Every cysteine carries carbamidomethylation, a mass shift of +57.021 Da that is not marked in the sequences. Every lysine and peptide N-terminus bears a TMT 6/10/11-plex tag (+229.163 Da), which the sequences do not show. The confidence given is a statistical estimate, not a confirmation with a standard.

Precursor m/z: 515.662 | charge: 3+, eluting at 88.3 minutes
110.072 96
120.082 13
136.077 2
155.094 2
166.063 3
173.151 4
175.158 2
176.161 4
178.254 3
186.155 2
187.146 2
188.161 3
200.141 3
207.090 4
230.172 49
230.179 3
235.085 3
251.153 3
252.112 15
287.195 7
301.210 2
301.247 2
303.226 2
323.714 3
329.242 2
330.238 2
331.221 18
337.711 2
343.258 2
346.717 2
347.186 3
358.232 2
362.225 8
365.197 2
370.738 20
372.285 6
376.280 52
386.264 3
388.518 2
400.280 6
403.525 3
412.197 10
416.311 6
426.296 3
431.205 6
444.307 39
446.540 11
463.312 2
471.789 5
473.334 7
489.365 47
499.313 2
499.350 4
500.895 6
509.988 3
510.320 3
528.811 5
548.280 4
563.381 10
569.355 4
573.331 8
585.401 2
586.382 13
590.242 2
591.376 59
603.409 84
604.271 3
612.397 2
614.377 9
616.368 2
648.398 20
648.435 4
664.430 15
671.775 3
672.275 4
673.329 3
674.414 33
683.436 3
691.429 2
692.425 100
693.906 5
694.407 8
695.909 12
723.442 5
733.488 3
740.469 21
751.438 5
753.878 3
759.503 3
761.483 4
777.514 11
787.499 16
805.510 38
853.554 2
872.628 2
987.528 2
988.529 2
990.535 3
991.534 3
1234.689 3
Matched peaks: 376.280 y1, 489.365 y2, 603.409 y3, 740.469 y4, 370.738 y4++, 853.554 y5, 331.221 b1, 444.307 b2, 591.376 b3, 692.425 b4, 805.510 b5, 471.789 b6++, 528.811 b7++, 585.401 y3-H2O, 586.382 y3-NH3, 723.442 y4-NH3, 362.225 y4-NH3++, 426.296 b2-H2O, 674.414 b4-H2O, 787.499 b5-H2O, 303.226 a1, 416.311 a2, 563.381 a3, 664.430 a4, 777.514 a5, 509.988 p-NH3+++, 251.153 int(IH), 252.112 int(HN), 365.197 int(IHN), 110.072 imm H, 120.082 imm F, 230.172 intact tag, 510.320 p-NH3+++ isotope
Suggested sequence: TLFTIHNLK (confidence 0.99)
Calculated monoisotopic mass: 1543.9492 Da | Backbone bonds with an ion: 8 of 8 | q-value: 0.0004 | Source protein: Glycogen synthase (glgA, B8G1G3) | Organism: Desulfitobacterium hafniense | Precursor neutral mass: 1543.964 Da

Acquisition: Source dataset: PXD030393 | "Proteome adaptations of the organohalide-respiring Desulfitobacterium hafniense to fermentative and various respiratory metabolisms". The specimen is from Desulfitobacterium hafniense DCB-2. Conditions of this sample: strain: DCB-2; material: cells; extract: OFF-Gel peptide fraction; fraction: 12. Digestion protease: trypsin. Setup: Orbitrap Fusion Lumos, HCD.